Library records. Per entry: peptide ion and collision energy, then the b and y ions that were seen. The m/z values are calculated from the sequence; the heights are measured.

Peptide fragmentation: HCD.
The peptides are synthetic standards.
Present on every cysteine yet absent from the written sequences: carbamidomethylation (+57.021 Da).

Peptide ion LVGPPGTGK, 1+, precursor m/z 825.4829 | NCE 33
(204.134 3) y2
(213.160 3) b2
(270.181 8) b3
(305.182 6) y3
(362.203 2) y4
(367.234 3) b4
(459.256 28) y5
(464.287 2) b5
(521.308 3) b6
(556.309 78) y6
(613.330 100) y7
(622.356 6) b7
(712.399 11) y8

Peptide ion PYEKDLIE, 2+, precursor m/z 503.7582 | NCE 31
(148.060 65) y1
(261.123 13) b2
(261.145 20) y2
(317.148 9) b5^2
(373.690 42) b6^2
(390.166 26) b3
(430.232 11) b7^2
(617.350 9) y5
(633.288 42) b5
(746.372 100) b6
(859.456 26) b7
(909.456 37) y7

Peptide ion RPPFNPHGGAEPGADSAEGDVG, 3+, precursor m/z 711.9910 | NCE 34
(175.108 20) y2
(254.161 5) b2
(423.722 7) b7^2
(452.233 7) b8^2
(480.744 19) b9^2
(498.282 4) b4
(516.262 24) b10^2
(580.783 100) b11^2
(612.325 26) b5
(629.310 13) b12^2
(657.821 56) b13^2
(693.339 26) b14^2
(709.378 3) b6
(750.853 43) b15^2
(794.369 20) b16^2
(829.887 15) b17^2
(846.437 21) b7
(894.408 6) b18^2
(903.458 5) b8
(922.919 3) b19^2
(960.480 3) b9
(980.433 18) b20^2
(1031.517 10) b10
(1160.560 66) b11
(1500.698 2) b15

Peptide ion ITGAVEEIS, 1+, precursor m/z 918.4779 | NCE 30
(106.050 5) y1
(215.139 25) b2
(219.134 13) y2
(272.160 20) b3
(343.198 88) b4
(442.266 46) b5
(571.309 41) b6
(700.351 100) b7
(813.435 11) b8

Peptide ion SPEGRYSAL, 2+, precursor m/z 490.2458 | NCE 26
(132.102 13) y1
(185.092 17) b2
(203.139 7) y2
(314.135 7) b3
(345.664 2) b6^2
(389.180 7) b7^2
(398.203 2) y7^2
(424.698 16) b8^2
(446.730 100) y8^2
(527.257 3) b5
(609.336 2) y5
(666.357 30) y6
(690.321 3) b6
(777.353 13) b7
(795.400 47) y7
(848.390 21) b8
(892.452 4) y8

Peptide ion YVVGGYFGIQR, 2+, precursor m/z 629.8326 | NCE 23
(175.119 5) y1
(263.139 79) b2
(303.178 3) y2
(362.207 19) b3
(416.262 2) y3
(419.229 5) b4
(473.283 11) y4
(476.250 2) b5
(498.767 42) y9^2
(548.301 5) y10^2
(620.352 38) y5
(639.314 5) b6
(783.415 9) y6
(786.382 3) b7
(840.436 21) y7
(897.458 88) y8
(956.488 3) b9
(996.526 100) y9
(1095.595 3) y10

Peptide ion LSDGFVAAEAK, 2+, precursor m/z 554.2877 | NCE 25
(147.113 3) y1
(201.123 49) b2
(218.150 11) y2
(316.150 9) b3
(347.193 6) y3
(368.205 1) y7^2
(373.172 6) b4
(418.230 12) y4
(454.230 3) y9^2
(489.267 36) y5
(497.746 4) y10^2
(520.240 11) b5
(588.335 49) y6
(619.309 6) b6
(690.346 3) b7
(735.404 17) y7
(761.383 2) b8
(792.425 35) y8
(890.425 3) b9
(907.452 100) y9
(994.484 61) y10

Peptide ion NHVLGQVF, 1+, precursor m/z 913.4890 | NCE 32
(252.109 100) b2
(351.178 88) b3
(464.262 17) b4
(521.283 13) b5
(649.342 18) b6
(748.410 9) b7

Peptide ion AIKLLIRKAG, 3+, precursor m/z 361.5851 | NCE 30
(147.076 4) y2
(185.128 10) b2
(275.171 6) y3
(329.224 13) y6^2
(385.766 32) y7^2
(426.307 6) b4
(431.272 14) y4
(449.813 95) y8^2
(506.355 10) y9^2
(544.357 39) y5
(657.441 100) y6
(770.525 87) y7
(898.620 4) y8

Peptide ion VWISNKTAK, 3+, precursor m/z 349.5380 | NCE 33
(147.113 44) y1
(218.150 14) y2
(286.155 8) b2
(319.198 29) y3
(324.687 10) y6^2
(447.293 15) y4
(561.336 18) y5
(648.367 100) y6
(761.452 24) y7

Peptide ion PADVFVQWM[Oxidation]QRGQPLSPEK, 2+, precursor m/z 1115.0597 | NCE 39
(147.113 13) y1
(169.097 13) b2
(276.155 10) y2
(284.124 100) b3
(373.208 40) y3
(383.193 41) b4
(460.240 22) y4
(530.261 22) b5
(629.329 6) b6
(670.377 12) y6
(757.388 6) b7
(855.457 4) y8
(1139.617 4) y10

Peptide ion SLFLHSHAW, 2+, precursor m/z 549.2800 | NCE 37
(201.123 100) b2
(205.097 57) y1
(276.134 32) y2
(319.146 21) y5^2
(348.192 40) b3
(375.688 10) y6^2
(411.716 9) b7^2
(413.193 57) y3
(449.222 11) y7^2
(500.225 38) y4
(598.335 11) b5
(637.284 60) y5
(685.367 17) b6
(750.368 31) y6
(822.426 8) b7
(893.463 6) b8
(897.437 34) y7